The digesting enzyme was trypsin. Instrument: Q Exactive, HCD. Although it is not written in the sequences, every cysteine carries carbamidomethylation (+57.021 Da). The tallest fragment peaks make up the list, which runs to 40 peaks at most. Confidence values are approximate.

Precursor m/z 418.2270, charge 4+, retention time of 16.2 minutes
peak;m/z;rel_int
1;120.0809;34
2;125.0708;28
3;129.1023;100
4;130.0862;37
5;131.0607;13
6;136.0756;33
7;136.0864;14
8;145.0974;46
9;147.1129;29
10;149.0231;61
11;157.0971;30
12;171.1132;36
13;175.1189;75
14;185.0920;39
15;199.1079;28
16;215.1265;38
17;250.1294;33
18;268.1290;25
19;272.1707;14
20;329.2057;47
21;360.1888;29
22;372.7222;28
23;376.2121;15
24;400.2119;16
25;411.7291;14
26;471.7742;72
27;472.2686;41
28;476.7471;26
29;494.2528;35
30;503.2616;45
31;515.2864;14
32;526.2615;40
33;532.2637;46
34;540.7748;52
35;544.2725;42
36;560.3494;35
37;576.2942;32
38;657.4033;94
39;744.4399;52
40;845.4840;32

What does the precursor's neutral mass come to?
By the relation M = (m/z − 1.00728) × 4, M is 1668.879 Da.

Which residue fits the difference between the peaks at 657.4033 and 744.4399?
The spacing of 87.0366 matches serine (S), whose residue mass is 87.0320.

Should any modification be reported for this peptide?
No, nothing to report.

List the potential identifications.
1. SGKSPSPSPTSPGSLRK	0.99

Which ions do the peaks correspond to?
y1-18 at 129.1023, y1-17 at 130.0862, y1 at 147.1129, y6^2 at 329.2057, b4 at 360.1888, y7^2 at 372.7222, y11^3 at 376.2121, y9^2 at 471.7742, y10^2 at 515.2864, b6-18 at 526.2615, b6 at 544.2725, y5 at 560.3494, y6 at 657.4033, y7 at 744.4399, y8 at 845.4840

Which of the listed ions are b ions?
b4 and b6.

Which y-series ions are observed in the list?
y1, y5, y6, y7, y8, y9, y10 and y11.

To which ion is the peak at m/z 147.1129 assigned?
Ion: y1. m/z: 147.1129. Corresponds to the last residue (K), charge 1+.

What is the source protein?
Serine/threonine-protein kinase DCLK1 (DCLK1, O15075, Homo sapiens), residues 327 to 343; it is shared, with other genes numbering 1.